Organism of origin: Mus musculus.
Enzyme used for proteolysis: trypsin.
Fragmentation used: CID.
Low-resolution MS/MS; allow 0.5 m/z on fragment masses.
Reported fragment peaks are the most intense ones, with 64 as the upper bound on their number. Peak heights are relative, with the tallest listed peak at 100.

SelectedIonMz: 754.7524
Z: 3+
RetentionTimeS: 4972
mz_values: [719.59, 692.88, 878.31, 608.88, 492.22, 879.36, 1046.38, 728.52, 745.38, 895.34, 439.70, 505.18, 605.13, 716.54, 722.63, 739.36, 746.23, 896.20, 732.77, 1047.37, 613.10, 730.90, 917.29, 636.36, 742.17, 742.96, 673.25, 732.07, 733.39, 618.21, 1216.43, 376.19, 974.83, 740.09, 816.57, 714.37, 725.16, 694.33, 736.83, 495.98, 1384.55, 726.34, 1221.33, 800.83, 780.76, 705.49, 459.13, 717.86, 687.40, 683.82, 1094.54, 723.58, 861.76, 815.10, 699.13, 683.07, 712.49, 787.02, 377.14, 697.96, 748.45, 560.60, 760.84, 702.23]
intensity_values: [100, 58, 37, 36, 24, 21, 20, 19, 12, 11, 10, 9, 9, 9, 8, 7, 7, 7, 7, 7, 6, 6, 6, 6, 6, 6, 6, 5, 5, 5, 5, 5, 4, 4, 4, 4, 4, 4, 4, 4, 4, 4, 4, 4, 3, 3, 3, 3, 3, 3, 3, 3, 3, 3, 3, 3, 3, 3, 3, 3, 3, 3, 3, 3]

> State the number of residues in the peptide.
15 residues.

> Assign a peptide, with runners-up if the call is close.
(tmt)-EPNLAYEPQLPYIEK(tmt)
Probability: 99%
Next best: none close

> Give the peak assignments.
y1 (376.19), y5(2+) (439.70), y2 (505.18), y8(2+) (608.88), y3 (618.21), b9(2+) (636.36), y9(2+) (673.25), b10(2+) (692.88), y5 (878.31), y13-17(2+) or y13-18(2+) (895.34), b6 (917.29), b7 (1046.38), b7 isotope (1047.37), y8 (1216.43), b10 (1384.55)

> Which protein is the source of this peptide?
Tight junction protein 1 (Tjp1, P39447), residues 1034 to 1048.

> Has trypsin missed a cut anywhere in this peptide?
No site was missed.

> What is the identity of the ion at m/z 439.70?
That peak, m/z 439.70, is y5(2+): the last 5 residues (PYIEK), charge 2+.